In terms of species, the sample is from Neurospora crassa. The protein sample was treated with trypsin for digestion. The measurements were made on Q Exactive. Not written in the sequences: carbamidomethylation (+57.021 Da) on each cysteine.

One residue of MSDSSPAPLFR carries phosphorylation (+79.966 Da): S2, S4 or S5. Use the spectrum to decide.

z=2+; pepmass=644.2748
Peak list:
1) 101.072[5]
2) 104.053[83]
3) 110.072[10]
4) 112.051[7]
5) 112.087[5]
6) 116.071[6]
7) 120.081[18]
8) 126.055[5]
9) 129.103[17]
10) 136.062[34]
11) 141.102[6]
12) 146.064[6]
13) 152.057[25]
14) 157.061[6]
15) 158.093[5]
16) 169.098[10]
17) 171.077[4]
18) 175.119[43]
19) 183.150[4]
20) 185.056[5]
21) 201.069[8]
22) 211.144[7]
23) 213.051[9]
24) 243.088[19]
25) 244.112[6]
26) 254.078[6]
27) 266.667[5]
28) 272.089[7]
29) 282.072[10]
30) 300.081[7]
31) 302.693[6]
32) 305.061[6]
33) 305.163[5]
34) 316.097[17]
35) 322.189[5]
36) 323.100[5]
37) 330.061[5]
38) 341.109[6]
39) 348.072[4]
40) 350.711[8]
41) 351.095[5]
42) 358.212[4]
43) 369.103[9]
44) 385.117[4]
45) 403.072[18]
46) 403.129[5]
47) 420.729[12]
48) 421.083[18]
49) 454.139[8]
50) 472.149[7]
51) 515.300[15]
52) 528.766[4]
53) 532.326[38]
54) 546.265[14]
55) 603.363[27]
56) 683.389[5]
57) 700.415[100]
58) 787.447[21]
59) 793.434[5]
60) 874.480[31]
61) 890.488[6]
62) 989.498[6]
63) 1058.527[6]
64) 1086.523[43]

S2, not S4, is consistent with y8 at 874.480 and y9 at 989.498. The signal assigned to y7 at 787.447, y8 at 874.480 and y9 at 989.498 is compatible with S2 and not with S5. S2 carries the modification: MS(+79.97)DSSPAPLFR.

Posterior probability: 99%
Ion assignments: [(700.415, "y6"), (104.053, "Imm-M"), (175.119, "y1"), (532.326, "y4"), (874.480, "y8"), (603.363, "y5"), (787.447, "y7"), (120.081, "Imm-F"), (316.097, "b3-H3PO4"), (515.300, "y4-NH3"), (169.098, "int. PA"), (201.069, "b2-H3PO4"), (350.711, "y6^2"), (211.144, "int. PL"), (141.102, "int. PA-CO"), (1058.527, "y10-H3PO4"), (989.498, "y9"), (112.087, "Imm-R-NH3"), (322.189, "y2"), (683.389, "y6-NH3"), (305.163, "y2-NH3"), (403.129, "b4-H3PO4"), (158.093, "y1-NH3"), (358.212, "int. PLF"), (183.150, "int. PL-CO")]